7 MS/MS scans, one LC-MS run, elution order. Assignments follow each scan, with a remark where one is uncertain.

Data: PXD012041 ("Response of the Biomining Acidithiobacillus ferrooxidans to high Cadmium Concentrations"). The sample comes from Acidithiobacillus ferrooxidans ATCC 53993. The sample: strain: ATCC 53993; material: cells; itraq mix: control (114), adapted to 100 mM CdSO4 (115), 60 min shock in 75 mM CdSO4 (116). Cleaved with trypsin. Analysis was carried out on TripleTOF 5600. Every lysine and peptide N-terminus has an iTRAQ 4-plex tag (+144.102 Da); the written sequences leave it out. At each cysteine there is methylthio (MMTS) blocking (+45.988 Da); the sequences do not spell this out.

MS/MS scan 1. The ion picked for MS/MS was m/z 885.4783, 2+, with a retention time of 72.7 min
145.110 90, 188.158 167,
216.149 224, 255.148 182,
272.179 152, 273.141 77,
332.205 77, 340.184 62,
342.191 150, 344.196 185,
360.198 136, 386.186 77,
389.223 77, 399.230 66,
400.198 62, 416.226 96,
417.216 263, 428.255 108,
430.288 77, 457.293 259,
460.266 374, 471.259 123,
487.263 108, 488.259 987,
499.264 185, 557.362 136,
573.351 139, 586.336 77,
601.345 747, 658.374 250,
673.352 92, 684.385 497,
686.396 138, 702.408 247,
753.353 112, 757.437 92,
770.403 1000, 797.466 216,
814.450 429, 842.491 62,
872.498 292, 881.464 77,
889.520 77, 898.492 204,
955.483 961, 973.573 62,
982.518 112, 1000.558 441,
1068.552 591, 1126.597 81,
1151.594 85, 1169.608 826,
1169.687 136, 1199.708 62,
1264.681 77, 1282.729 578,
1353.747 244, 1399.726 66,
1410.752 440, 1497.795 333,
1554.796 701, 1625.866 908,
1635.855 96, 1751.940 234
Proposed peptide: AGSGALTLGQPSSAGVPR
Confidence: 0.99
PTMs: only the fixed ones | Formula: C72[13C]3H128N23[15N]O25 | Calculated monoisotopic mass: 1768.9553 Da | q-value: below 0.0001
Peaks accounted for:
- 428.255: y4
- 586.336: y6
- 673.352: y7
- 770.403: y8
- 898.492: y9
- 955.483: y10
- 1169.608: y12
- 1282.729: y13
- 1353.747: y14
- 1410.752: y15
- 1497.795: y16
- 1554.796: y17
- 216.149: b1
- 360.198: b3
- 417.216: b4
- 488.259: b5
- 601.345: b6
- 872.498: b9
- 1000.558: b10
- 1399.726: b15
- 255.148: y2-NH3
- 881.464: y9-NH3
- 1151.594: y12-H2O
- 1264.681: y13-H2O
- 342.191: b3-H2O
- 684.385: b7-H2O
- 797.466: b8-H2O
- 332.205: a3
- 389.223: a4
- 145.110: tag ion

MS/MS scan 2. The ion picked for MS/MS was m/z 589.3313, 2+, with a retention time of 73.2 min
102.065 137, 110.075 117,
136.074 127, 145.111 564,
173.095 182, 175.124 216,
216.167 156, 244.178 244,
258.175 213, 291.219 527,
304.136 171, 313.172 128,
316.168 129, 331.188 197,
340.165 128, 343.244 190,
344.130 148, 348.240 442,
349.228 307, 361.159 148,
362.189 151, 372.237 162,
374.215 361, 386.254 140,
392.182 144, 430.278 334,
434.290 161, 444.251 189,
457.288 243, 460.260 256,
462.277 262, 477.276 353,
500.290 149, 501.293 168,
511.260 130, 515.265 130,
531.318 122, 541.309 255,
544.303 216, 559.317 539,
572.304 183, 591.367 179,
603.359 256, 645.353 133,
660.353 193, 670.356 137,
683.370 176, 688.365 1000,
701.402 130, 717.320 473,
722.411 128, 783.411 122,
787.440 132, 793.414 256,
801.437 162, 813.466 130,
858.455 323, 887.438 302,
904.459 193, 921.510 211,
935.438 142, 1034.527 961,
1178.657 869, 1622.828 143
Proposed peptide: IQAMLEGK
Confidence: 0.90
PTMs: only the fixed ones | Formula: C46[13C]6H92N12[15N]2O14S | Calculated monoisotopic mass: 1176.6780 Da | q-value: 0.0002
Peaks accounted for:
- 291.219: y1
- 348.240: y2
- 477.276: y3
- 386.254: b2
- 457.288: b3
- 701.402: b5
- 460.260: y3-NH3
- 145.111: tag ion

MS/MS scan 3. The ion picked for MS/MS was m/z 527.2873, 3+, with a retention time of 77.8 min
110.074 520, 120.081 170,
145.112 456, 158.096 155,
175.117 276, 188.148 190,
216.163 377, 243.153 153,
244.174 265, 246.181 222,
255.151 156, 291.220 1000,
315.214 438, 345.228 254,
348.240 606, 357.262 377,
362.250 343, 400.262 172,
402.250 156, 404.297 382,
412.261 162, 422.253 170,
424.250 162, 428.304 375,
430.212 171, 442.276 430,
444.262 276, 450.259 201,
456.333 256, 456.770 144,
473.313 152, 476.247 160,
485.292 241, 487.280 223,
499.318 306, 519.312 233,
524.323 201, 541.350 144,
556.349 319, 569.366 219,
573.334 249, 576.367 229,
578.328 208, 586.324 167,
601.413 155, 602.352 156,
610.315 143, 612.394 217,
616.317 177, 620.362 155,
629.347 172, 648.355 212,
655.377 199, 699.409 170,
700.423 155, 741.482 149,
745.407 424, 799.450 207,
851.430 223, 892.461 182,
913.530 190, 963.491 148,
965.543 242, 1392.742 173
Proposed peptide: AVIAGM[Oxidation]NPM[Oxidation]DLK
Confidence: 0.90
PTMs: oxidation on M6 and oxidation on M9 | Formula: C62[13C]6H118N16[15N]2O20S2 | Calculated monoisotopic mass: 1578.8353 Da | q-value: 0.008
Peaks accounted for:
- 291.220: y1
- 404.297: y2
- 315.214: b2
- 428.304: b3
- 556.349: b5
- 648.355: y4-H2O
- 699.409: y5-CH4SO
- 745.407: y5-H2O
- 188.148: a1

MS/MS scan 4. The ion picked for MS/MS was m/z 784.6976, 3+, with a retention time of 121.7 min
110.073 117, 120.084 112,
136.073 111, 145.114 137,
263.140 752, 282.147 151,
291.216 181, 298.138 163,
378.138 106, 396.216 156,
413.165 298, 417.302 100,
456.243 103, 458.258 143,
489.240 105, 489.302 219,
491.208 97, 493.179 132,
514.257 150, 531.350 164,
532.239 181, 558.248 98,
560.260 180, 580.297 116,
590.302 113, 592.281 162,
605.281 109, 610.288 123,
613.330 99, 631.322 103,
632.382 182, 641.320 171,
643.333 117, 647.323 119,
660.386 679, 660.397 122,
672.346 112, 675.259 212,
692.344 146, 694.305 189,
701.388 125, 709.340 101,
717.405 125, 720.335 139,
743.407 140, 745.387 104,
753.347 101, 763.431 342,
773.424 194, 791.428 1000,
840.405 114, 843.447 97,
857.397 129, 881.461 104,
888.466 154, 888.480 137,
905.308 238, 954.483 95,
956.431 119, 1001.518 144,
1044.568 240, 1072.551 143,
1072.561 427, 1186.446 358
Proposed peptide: KNEMPP[Oxidation]APAEDFDDDIPF
Confidence: 0.75
Close rivals: KNEMP[Oxidation]PAPAEDFDDDIPF - 0.05; KNEM[Oxidation]PPAPAEDFDDDIPF - 0.05
Localization is not certain.
Peaks accounted for (first sequence):
- 263.140: y2
- 417.302: b1
- 531.350: b2
- 660.397: b3
- 791.428: b4
- 396.216: b4^2
- 888.480: b5
- 1001.518: b6
- 1072.561: b7
- 773.424: b4-H2O
- 632.382: a3
- 763.431: a4
- 1044.568: a7
- 298.138: int PAE
- 413.165: int PAED
- 675.259: int PAEDFD
- 120.084: F immonium

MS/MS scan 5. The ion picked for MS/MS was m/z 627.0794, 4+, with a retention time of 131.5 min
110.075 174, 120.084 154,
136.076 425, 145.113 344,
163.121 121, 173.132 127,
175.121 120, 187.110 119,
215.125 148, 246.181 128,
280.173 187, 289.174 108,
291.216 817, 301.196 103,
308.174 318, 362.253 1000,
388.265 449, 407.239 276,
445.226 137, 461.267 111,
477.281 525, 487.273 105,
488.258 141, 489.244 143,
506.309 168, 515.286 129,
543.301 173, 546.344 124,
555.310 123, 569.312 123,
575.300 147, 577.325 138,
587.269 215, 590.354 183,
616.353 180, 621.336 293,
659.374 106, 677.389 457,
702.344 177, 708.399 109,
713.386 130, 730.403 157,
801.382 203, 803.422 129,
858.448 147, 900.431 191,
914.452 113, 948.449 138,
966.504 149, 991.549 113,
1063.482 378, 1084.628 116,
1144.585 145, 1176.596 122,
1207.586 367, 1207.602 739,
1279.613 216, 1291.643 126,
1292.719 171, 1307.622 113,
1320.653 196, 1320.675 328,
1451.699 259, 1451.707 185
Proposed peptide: YVVDVSREDLMYTISIDAK
Confidence: 0.99
PTMs: only the fixed ones | Formula: C106[13C]6H181N25[15N]2O35S | Calculated monoisotopic mass: 2504.3076 Da | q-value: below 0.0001
Peaks accounted for:
- 291.216: y1
- 362.253: y2
- 477.281: y3
- 590.354: y4
- 677.389: y5
- 308.174: b1
- 407.239: b2
- 506.309: b3
- 621.336: b4
- 1207.602: b9
- 1320.675: b10
- 1451.707: b11
- 659.374: y5-H2O
- 280.173: a1
- 136.076: Y immonium

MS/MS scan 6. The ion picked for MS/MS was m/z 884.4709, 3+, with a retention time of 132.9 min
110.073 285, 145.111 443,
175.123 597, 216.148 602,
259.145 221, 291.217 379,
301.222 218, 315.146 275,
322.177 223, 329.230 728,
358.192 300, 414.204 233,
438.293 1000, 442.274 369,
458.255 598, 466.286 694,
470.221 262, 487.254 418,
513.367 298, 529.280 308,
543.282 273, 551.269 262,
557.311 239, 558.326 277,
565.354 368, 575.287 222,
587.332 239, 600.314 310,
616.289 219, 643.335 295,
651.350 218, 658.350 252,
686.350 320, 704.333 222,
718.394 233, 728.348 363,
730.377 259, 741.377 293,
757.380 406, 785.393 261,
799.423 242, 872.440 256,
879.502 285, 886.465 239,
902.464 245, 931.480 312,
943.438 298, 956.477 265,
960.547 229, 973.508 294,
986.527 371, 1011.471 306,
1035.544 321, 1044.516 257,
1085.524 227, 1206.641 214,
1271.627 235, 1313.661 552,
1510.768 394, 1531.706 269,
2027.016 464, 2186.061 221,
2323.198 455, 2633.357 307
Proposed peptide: ALHVGQEVEVMILDIDEERRR
Confidence: 0.90
PTMs: only the fixed ones | Formula: C110[13C]3H191N34[15N]O36S | Calculated monoisotopic mass: 2650.3983 Da | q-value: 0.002
Peaks accounted for:
- 973.508: y7
- 487.254: y7^2
- 2323.198: y19
- 216.148: b1
- 329.230: b2
- 466.286: b3
- 565.354: b4
- 1206.641: b10
- 956.477: y7-NH3
- 960.547: b8-H2O
- 438.293: a3
- 110.073: H immonium

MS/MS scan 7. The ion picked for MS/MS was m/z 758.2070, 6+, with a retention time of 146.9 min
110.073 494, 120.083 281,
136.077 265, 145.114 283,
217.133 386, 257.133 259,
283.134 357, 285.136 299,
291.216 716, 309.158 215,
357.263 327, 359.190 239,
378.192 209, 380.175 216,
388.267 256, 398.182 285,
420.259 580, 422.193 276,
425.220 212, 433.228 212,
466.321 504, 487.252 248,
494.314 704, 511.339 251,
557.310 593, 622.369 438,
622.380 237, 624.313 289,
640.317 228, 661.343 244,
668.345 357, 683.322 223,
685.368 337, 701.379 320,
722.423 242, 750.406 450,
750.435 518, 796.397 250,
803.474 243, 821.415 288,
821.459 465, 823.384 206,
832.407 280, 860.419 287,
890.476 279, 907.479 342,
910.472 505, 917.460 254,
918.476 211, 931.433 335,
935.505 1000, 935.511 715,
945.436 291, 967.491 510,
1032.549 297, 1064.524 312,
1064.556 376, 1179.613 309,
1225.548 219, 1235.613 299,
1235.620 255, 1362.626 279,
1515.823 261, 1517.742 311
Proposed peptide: VIHQQANPFPPNSPFYQFFHHFMAPGQGGGPGPQQHEK
Confidence: 0.90
PTMs: only the fixed ones | Formula: C205[13C]6H295N57[15N]2O53S | Calculated monoisotopic mass: 4543.2065 Da | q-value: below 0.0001
Peaks accounted for:
- 291.216: y1
- 420.259: y2
- 557.310: y3
- 685.368: y4
- 910.472: y6
- 967.491: y7
- 1064.556: y8
- 1235.620: y11
- 1517.742: y14
- 860.419: y16^2
- 357.263: b2
- 494.314: b3
- 622.380: b4
- 750.435: b5
- 821.459: b6
- 935.511: b7
- 1032.549: b8
- 1179.613: b9
- 668.345: y4-NH3
- 796.397: y5-NH3
- 803.474: b6-H2O
- 918.476: b7-NH3
- 466.321: a3
- 422.193: int FHH
- 110.073: H immonium
- 120.083: F immonium
- 136.077: Y immonium